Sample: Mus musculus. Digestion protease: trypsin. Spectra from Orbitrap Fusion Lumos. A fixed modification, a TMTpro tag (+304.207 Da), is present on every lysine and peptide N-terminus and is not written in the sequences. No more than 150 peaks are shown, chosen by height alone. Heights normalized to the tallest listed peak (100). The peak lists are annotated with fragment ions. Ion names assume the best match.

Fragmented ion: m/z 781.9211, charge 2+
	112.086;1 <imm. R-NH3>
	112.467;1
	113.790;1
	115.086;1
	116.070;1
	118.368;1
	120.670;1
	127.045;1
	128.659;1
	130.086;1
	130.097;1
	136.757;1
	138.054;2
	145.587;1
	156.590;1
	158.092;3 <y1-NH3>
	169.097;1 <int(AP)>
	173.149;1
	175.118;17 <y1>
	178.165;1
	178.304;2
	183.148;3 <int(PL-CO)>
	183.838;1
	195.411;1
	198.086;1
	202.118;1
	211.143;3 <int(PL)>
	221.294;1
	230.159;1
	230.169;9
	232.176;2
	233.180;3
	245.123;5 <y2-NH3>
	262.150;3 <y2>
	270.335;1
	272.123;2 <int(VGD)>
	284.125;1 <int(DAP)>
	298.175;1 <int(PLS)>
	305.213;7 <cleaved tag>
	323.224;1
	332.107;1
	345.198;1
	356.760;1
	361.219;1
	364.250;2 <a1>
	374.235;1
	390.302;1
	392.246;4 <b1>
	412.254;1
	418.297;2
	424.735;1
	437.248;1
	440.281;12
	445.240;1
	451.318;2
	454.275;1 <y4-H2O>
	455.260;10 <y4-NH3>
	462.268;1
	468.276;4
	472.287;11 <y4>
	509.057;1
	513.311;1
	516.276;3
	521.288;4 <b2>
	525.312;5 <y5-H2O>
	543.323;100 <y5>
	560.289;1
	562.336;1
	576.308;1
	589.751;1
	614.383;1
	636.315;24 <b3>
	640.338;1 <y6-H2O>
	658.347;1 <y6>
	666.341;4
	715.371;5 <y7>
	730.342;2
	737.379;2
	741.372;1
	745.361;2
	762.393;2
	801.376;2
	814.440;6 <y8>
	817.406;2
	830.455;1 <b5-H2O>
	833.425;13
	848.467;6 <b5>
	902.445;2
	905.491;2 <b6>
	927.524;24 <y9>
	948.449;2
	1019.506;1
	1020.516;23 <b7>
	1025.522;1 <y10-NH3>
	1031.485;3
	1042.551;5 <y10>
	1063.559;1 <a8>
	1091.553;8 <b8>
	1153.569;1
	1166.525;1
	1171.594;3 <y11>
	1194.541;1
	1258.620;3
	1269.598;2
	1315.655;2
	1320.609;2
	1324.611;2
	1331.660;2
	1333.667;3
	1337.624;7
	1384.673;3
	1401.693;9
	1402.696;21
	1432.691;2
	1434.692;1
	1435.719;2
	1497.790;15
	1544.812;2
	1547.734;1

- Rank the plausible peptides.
  SEDIVGDAPLSR
Confidence: very strong, 99%

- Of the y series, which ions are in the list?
  y1, y2, y4, y5, y6, y7, y8, y9, y10 and y11.